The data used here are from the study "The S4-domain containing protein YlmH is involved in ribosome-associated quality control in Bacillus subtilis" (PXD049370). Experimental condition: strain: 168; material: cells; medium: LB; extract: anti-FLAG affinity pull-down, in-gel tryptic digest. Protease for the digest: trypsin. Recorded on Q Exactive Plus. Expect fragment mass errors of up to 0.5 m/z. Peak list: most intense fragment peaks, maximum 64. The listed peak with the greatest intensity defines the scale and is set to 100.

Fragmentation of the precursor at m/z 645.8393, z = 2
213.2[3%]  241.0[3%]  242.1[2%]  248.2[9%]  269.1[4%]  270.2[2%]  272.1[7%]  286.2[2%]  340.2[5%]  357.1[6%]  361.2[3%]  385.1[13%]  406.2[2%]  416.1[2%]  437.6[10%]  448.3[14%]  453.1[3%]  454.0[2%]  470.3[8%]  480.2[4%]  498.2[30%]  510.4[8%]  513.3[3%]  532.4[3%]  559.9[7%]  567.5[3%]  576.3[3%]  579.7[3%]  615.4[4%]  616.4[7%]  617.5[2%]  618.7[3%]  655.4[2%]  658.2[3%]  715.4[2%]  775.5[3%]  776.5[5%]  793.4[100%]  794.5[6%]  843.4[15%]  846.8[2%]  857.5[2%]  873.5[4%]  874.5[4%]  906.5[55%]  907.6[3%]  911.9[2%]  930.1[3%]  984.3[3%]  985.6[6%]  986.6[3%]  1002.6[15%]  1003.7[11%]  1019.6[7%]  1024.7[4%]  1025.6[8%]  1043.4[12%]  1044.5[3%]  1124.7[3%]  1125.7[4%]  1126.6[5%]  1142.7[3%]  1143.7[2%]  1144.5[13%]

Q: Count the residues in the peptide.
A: The peptide is 12 residues long.

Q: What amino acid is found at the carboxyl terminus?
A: The residue is lysine (K).

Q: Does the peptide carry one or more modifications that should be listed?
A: Yes, this peptide carries carbamidomethylation on C6.

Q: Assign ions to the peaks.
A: y(2) +TK (248.2), y(3) +I (361.2), y(4) +S (448.3), y(5) +Q (576.3), y(7) +C[+57.0215]G (793.4), y(8) +I (906.5), y(9) +L (1019.6), y(9)^2 (510.4), y(10)^2 +V (559.9), b(3) +GDV (272.1), b(4) +L (385.1), b(5) +I (498.2), b(6) +C[+57.0215] (658.2), b(7) +G (715.4), b(8) +Q (843.4), b(10) +SI (1043.4), b(11) +T (1144.5), y(6)-H2O (615.4), y(6)-NH3 (616.4), y(9)-NH3 (1002.6), b(5)-H2O (480.2), b(10)-H2O (1025.6), b(11)-H2O (1126.6), a(5) (470.3), y(7) 13C (794.5), y(8) 13C (907.6), y(9)-NH3 13C (1003.7), b(10) 13C (1044.5)

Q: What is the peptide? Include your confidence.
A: GDVLIC[+57.0215]GQSITK (confidence 99%)

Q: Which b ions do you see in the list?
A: b3, b4, b5, b6, b7, b8, b10 and b11.

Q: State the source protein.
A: Uncharacterized ABC transporter ATP-binding protein YhcH (yhcH, P54592), residues 59 to 70.

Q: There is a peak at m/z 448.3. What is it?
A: Peak at m/z 448.3, assigned y(4): the last 4 residues (SITK), charge 1+.